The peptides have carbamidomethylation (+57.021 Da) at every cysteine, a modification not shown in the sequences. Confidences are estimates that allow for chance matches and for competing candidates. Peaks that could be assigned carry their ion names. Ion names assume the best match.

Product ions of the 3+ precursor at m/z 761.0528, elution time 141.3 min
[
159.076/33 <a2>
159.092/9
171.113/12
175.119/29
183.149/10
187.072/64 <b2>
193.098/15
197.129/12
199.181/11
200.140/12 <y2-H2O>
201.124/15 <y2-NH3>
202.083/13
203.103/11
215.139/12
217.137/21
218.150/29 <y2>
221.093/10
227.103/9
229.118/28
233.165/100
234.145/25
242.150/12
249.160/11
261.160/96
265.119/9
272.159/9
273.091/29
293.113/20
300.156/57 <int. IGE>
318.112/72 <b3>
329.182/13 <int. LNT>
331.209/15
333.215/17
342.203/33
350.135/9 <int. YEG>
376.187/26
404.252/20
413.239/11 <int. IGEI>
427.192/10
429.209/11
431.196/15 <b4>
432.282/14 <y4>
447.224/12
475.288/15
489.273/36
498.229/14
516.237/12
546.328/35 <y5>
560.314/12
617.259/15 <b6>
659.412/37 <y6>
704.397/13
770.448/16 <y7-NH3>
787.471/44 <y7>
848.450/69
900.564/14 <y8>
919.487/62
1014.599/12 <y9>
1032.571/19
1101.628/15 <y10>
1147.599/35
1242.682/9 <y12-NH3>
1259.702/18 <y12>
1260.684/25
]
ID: DAMIGEIYEGTSNIQLNTIAK
Certainty: confident, 99%
Mods: none | Molecular formula: C98H161N25O35S | Calculated mass: 2280.1308 Da | Precursor error: +2.5 ppm | Share of listed intensity explained: 36% | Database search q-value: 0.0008 | Species: Caenorhabditis elegans | Measured neutral mass: 2280.137 Da | Residues the ladder does not order: D1-A2, G5-E6, I7-E9, G10-T11, T18-I19, A20-K21

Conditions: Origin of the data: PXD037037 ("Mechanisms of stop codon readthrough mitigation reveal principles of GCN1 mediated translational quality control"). Species in the dataset: Caenorhabditis elegans and Homo sapiens. Protein cleavage by trypsin. Data were collected with HCD fragmentation on Q Exactive HF.